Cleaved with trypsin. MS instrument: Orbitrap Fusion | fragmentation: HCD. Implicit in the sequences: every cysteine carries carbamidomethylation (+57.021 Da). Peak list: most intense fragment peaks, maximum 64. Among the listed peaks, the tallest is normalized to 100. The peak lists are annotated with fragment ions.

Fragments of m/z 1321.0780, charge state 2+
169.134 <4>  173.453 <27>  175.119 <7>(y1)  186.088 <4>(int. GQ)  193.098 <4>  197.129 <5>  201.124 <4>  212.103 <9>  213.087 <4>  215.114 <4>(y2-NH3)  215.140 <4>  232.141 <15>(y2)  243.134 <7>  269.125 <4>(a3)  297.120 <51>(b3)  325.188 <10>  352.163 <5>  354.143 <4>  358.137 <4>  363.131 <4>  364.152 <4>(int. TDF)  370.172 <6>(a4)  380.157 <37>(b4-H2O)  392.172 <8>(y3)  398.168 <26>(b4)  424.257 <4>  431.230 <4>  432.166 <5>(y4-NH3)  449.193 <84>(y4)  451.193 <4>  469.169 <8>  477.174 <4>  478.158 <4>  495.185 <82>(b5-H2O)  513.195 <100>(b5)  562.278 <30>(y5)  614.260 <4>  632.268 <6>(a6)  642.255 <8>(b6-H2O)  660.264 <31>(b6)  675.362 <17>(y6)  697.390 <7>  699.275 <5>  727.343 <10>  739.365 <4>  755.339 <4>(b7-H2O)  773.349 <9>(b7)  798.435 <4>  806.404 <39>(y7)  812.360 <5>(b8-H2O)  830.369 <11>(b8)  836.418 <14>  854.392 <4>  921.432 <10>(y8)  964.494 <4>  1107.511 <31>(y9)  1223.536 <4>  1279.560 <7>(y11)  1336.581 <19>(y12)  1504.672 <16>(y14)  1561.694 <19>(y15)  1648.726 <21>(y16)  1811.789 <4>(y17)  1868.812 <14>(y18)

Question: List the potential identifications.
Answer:
#1 (pyro)-QGQTDFIGYSGPAGGDWDMLIGCGR 99%

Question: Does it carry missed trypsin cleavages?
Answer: None.

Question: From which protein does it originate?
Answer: Glutaconate CoA-transferase subunit A (gctA, D5RC25), residues 42 to 66.

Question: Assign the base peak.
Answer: m/z 513.195 is identified as b5, representing the first 5 residues (QGQTD), charge 1+.

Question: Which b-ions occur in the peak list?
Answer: b3, b4, b5, b6, b7 and b8.